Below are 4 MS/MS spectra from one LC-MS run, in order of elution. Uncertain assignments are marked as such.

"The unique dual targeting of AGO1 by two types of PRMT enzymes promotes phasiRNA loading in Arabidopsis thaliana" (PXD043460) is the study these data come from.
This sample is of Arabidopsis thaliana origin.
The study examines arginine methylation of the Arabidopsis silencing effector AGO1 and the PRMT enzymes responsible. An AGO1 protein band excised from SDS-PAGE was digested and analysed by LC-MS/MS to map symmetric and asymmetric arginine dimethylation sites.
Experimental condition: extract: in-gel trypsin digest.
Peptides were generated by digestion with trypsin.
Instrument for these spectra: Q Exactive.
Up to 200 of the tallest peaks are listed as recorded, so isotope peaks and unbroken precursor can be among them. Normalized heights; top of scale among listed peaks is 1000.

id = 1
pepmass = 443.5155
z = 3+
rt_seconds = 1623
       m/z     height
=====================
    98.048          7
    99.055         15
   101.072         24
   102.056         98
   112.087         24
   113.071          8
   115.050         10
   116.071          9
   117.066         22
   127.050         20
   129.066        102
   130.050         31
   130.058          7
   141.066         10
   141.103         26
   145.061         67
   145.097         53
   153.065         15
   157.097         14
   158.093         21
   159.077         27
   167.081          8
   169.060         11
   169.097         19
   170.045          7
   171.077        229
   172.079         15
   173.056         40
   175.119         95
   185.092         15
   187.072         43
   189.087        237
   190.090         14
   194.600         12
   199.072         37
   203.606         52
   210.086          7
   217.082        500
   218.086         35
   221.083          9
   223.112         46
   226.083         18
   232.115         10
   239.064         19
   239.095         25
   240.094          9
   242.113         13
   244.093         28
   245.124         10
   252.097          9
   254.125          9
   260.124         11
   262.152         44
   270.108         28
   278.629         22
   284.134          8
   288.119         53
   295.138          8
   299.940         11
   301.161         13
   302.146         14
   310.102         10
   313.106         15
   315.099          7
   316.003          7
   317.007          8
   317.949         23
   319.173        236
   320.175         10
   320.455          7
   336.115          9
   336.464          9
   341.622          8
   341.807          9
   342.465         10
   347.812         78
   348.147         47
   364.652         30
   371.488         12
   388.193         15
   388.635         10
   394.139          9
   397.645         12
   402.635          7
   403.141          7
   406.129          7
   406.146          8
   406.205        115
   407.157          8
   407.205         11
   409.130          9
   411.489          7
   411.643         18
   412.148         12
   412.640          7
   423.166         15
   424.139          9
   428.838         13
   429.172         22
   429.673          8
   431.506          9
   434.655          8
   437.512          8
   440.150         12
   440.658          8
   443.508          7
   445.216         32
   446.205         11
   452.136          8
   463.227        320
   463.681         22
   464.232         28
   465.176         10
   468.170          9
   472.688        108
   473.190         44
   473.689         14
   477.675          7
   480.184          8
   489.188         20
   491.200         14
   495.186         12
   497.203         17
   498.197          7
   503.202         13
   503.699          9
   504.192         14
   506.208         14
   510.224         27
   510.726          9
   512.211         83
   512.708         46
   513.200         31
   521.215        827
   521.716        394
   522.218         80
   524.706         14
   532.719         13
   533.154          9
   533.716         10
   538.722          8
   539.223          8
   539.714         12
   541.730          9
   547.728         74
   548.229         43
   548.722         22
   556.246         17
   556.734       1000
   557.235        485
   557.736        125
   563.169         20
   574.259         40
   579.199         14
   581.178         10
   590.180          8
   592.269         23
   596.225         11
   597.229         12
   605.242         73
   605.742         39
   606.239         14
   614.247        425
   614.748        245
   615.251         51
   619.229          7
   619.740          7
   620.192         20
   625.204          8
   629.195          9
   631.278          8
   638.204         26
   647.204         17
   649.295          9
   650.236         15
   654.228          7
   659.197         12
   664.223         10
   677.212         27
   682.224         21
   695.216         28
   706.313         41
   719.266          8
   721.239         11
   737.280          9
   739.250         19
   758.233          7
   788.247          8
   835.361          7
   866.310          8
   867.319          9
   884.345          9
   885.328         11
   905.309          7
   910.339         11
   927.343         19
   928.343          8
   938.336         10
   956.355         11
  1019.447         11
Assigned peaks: 175.12: y1 +R | 262.15: y2 +S | 319.17: y3 +G | 406.21: y4 +S | 203.61: y4 2+ | 463.23: y5 +G | 232.12: y5 2+ | 592.27: y6 +E | 649.30: y7 +G | 706.31: y8 +G | 429.17: y9 2+ +E[Cation:Na] | 472.69: y10 2+ +S | 521.22: y11 2+ +P | 347.81: y11 3+ | 556.73: y12 2+ +A | 614.25: y13 2+ +D | 217.08: b2 +TD | 288.12: b3 +A | 866.31: b9 | 158.09: y1-NH3 | 245.12: y2-NH3 | 301.16: y3-H2O | 302.15: y3-NH3 | 388.19: y4-H2O | 194.60: y4-H2O 2+ | 445.22: y5-H2O | 223.11: y5-H2O 2+ | 574.26: y6-H2O | 631.28: y7-H2O | 927.34: y10-NH3 | 463.68: y10-H2O 2+ | 512.21: y11-H2O 2+ | 547.73: y12-H2O 2+ | 605.24: y13-H2O 2+ | 199.07: b2-H2O | 270.11: b3-H2O | 719.27: b8-H2O | 189.09: a2 | 260.12: a3 | 437.51: precursor-H2O 3+ | 115.05: int GG | 117.07: int GS-CO | 127.05: int GS-H2O | 141.10: int AP-CO | 145.06: int GS | 157.10: int PS-CO | 159.08: int DA-CO | 167.08: int PS-H2O | 169.10: int AP | 185.09: int PS | 187.07: int DA | 226.08: int GGE-H2O | 239.06: int SE[Cation:Na] | 244.09: int GGE | 336.12: int PSE[Cation:Na] | 407.16: int APSE[Cation:Na] | 579.20: int PSE[Cation:Na]GGE | 102.06: imm E | 112.09: imm R-NH3 | 190.09: a2 13C | 218.09: b2 13C | 320.18: y3 13C | 348.15: y11 3+ 13C | 407.21: y4 13C | 429.67: y9 2+ 13C | 464.23: y5 13C | 473.19: y10 2+ 13C | 473.69: y10 2+ 13C2 | 512.71: y11-H2O 2+ 13C | 521.72: y11 2+ 13C | 522.22: y11 2+ 13C2 | 548.23: y12-H2O 2+ 13C | 557.24: y12 2+ 13C | 557.74: y12 2+ 13C2 | 605.74: y13-H2O 2+ 13C | 606.24: y13-H2O 2+ 13C2 | 614.75: y13 2+ 13C | 615.25: y13 2+ 13C2 | 928.34: y10-NH3 13C
Call: TDAPSEGGEGSGSR plus a sodium ion in place of a proton (+21.982 Da), site not determined - fairly confident, 90%

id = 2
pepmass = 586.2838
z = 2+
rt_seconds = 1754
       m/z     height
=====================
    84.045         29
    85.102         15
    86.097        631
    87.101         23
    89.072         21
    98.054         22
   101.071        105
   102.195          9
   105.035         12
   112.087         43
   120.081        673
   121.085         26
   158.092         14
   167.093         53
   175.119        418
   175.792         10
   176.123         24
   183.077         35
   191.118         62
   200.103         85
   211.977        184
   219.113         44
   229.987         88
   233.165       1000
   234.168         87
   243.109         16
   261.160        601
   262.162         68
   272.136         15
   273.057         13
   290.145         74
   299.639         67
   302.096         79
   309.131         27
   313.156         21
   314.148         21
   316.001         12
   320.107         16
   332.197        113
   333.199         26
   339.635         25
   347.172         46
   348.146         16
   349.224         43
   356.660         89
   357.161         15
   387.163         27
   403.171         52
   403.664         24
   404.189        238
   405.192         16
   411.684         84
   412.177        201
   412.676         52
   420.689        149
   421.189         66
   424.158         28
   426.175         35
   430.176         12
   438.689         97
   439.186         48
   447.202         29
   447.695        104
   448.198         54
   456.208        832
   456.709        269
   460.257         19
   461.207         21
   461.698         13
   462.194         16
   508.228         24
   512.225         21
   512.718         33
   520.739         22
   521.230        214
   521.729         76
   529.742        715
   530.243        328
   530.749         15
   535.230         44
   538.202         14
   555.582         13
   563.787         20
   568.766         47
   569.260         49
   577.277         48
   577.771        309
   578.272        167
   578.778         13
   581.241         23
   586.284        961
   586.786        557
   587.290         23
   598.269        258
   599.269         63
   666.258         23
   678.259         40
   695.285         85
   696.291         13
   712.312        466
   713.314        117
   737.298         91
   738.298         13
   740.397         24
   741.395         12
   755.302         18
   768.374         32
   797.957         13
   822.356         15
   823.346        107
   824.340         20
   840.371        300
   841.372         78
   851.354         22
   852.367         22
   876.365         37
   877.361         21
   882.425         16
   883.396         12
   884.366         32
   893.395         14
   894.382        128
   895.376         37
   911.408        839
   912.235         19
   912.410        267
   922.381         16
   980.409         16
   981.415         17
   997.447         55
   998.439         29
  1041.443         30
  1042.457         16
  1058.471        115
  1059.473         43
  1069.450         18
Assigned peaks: 175.12: y1 +R | 290.15: y2 +D | 404.19: y3 +N | 598.27: y4 +H[Carbamidomethyl] | 299.64: y4 2+ | 712.31: y5 +N | 356.66: y5 2+ | 840.37: y6 +Q | 420.69: y6 2+ | 911.41: y7 +A | 456.21: y7 2+ | 1058.47: y8 +F | 529.74: y8 2+ | 261.16: b2 +LF | 332.20: b3 +A | 460.26: b4 +Q | 768.37: b6 +NH[Carbamidomethyl] | 882.43: b7 +N | 997.45: b8 +D | 158.09: y1-NH3 | 272.14: y2-H2O | 387.16: y3-NH3 | 581.24: y4-NH3 | 695.29: y5-NH3 | 348.15: y5-NH3 2+ | 822.36: y6-H2O | 823.35: y6-NH3 | 411.68: y6-H2O 2+ | 412.18: y6-NH3 2+ | 893.40: y7-H2O | 894.38: y7-NH3 | 447.20: y7-H2O 2+ | 447.70: y7-NH3 2+ | 1041.44: y8-NH3 | 520.74: y8-H2O 2+ | 521.23: y8-NH3 2+ | 233.17: a2 | 577.28: precursor-H2O 2+ | 577.77: precursor-NH3 2+ | 586.28: precursor 2+ | 191.12: int FA-CO | 200.10: int AQ | 219.11: int FA | 243.11: int QN | 309.13: int NH[Carbamidomethyl] | 314.15: int AQN | 347.17: int FAQ | 424.16: int H[Carbamidomethyl]ND | 508.23: int AQNH[Carbamidomethyl] | 538.20: int NH[Carbamidomethyl]ND | 84.05: imm Q-NH3 | 86.10: imm L/I | 101.07: imm Q | 112.09: imm R-NH3 | 120.08: imm F | 87.10: imm L/I 13C | 121.09: imm F 13C | 176.12: y1 13C | 234.17: a2 13C | 262.16: b2 13C | 333.20: b3 13C | 357.16: y5 2+ 13C | 405.19: y3 13C | 412.68: y6-NH3 2+ 13C | 421.19: y6 2+ 13C | 448.20: y7-NH3 2+ 13C | 456.71: y7 2+ 13C | 521.73: y8-NH3 2+ 13C | 530.24: y8 2+ 13C | 530.75: y8 2+ 13C2 | 578.27: precursor-NH3 2+ 13C | 578.78: precursor-NH3 2+ 13C2 | 586.79: precursor 2+ 13C | 587.29: precursor 2+ 13C2 | 599.27: y4 13C | 696.29: y5-NH3 13C | 713.31: y5 13C | 841.37: y6 13C | 912.41: y7 13C | 1059.47: y8 13C
Call: LFAQNH[Carbamidomethyl]NDR - fairly confident, 90%

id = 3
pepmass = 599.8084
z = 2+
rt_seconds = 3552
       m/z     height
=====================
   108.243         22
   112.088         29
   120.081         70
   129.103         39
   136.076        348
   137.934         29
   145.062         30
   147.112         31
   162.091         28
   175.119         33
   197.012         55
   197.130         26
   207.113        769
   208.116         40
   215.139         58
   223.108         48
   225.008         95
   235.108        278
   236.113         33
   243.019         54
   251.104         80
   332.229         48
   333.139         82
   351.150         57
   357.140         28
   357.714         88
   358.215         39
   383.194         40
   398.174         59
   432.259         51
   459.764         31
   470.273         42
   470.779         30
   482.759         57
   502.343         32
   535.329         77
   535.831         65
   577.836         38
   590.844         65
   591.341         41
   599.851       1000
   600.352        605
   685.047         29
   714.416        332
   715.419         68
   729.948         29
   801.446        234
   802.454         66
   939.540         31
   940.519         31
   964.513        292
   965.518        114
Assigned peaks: 147.11: y1 +K | 332.23: y2 +K[Carbamidomethyl] | 502.34: y4 +IG | 714.42: y6 +PD | 357.71: y6 2+ | 801.45: y7 +S | 964.51: y8 +Y | 482.76: y8 2+ | 235.11: b2 +SF | 398.17: b3 +Y | 129.10: y1-H2O | 207.11: a2 | 223.11: int YS-CO | 251.10: int YS | 383.19: int PDIG | 120.08: imm F | 136.08: imm Y | 208.12: a2 13C | 236.11: b2 13C | 358.22: y6 2+ 13C | 715.42: y6 13C | 802.45: y7 13C | 965.52: y8 13C
Call: SFYSPDIGK[Carbamidomethyl]K - tentative, 60%; else SFYSPD[Carbamidomethyl]IGKK - doubtful, 15%

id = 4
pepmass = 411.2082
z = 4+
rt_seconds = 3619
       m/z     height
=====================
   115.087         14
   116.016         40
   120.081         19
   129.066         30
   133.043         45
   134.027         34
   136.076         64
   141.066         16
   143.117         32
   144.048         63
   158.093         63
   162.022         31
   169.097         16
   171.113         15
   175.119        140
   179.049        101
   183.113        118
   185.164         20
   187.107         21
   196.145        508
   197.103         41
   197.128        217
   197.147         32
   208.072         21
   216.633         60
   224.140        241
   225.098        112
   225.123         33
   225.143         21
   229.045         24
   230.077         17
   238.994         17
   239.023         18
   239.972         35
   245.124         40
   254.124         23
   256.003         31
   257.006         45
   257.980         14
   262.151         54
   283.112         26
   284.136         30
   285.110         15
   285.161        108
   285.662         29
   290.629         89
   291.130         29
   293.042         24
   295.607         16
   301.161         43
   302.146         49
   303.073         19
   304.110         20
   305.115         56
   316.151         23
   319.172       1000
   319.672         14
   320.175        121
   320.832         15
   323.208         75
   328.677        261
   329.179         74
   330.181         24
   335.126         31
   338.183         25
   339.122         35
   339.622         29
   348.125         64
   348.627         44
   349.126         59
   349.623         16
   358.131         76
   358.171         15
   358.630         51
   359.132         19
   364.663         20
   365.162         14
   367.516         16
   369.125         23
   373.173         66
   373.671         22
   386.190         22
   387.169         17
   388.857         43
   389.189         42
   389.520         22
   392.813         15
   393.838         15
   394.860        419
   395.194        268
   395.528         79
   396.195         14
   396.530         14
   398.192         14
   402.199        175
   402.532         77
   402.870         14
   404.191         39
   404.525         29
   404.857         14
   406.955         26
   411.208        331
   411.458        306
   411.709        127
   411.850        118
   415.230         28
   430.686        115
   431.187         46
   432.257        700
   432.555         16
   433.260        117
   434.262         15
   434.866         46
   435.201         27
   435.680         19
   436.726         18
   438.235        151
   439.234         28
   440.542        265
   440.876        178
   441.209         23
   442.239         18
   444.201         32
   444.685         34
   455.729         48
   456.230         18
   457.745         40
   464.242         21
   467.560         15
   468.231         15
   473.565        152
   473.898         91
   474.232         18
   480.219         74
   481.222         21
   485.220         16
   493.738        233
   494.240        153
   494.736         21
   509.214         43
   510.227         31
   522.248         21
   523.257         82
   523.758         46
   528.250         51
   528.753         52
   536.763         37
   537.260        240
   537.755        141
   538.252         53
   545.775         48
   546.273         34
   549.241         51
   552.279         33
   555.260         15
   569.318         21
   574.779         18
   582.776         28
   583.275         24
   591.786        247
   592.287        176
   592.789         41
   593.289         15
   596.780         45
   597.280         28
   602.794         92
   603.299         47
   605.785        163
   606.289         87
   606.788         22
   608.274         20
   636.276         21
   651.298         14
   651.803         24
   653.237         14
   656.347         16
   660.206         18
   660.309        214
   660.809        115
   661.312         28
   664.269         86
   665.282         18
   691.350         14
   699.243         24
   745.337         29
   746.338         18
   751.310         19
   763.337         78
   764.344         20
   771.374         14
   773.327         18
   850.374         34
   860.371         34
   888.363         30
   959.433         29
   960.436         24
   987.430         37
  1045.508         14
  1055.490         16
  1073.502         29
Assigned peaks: no ion series assigned
Call: unknown